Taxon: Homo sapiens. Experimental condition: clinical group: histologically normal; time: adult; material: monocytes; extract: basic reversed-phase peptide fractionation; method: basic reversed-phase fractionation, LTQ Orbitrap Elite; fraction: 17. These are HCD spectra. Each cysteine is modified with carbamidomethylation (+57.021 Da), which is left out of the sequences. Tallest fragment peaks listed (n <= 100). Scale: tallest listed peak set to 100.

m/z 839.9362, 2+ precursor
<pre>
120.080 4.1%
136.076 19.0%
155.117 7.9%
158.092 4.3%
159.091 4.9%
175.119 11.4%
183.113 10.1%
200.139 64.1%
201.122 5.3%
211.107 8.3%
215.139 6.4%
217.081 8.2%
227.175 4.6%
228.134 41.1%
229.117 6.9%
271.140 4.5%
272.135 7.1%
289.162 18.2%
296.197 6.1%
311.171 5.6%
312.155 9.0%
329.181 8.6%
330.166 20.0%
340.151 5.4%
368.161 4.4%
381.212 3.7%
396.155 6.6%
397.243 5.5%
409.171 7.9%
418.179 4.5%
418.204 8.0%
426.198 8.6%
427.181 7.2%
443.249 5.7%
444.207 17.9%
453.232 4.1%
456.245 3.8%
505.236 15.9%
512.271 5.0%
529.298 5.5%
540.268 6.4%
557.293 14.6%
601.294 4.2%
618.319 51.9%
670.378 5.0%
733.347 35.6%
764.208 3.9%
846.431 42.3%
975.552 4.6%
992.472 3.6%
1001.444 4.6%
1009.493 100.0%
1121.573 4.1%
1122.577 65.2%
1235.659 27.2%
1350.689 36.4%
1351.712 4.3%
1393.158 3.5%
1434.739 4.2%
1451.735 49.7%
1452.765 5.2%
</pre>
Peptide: NLTDLLYLDLSENR
Reliability: near certain, 99%
Modified residues: none
Molecular formula: C73H119N19O26
Mass error: +0.3 ppm
Matched intensity: 87%
Protein: Protein flightless-1 homolog (FLII, Q13045)
Location: 149-162
Taxon: Homo sapiens
Observed mass: 1677.858 Da
Fragment annotation:
| m/z | ion |
|---|---|
| 136.076 | immonium Y |
| 158.092 | y1-17 |
| 175.119 | y1 |
| 183.113 | internal-LS-18 |
| 200.139 | a2 |
| 201.122 | internal-LS |
| 211.107 | b2-17 |
| 215.139 | internal-LT |
| 217.081 | internal-TD |
| 227.175 | internal-LL |
| 228.134 | b2 |
| 229.117 | internal-DL |
| 272.135 | y2-17 |
| 289.162 | y2 |
| 311.171 | b3-18 |
| 312.155 | b3-17 |
| 329.181 | b3 |
| 330.166 | internal-LTD |
| 418.204 | y3 |
| 426.198 | b4-18 |
| 427.181 | b4-17 |
| 443.249 | internal-LTDL |
| 444.207 | b4 |
| 505.236 | y4 |
| 529.298 | a5 |
| 540.268 | b5-17 |
| 557.293 | b5 |
| 601.294 | y5-17 |
| 618.319 | y5 |
| 670.378 | b6 |
| 733.347 | y6 |
| 846.431 | y7 |
| 992.472 | y8-17 |
| 1009.493 | y8 |
| 1122.577 | y9 |
| 1235.659 | y10 |
| 1350.689 | y11 |
| 1451.735 | y12 |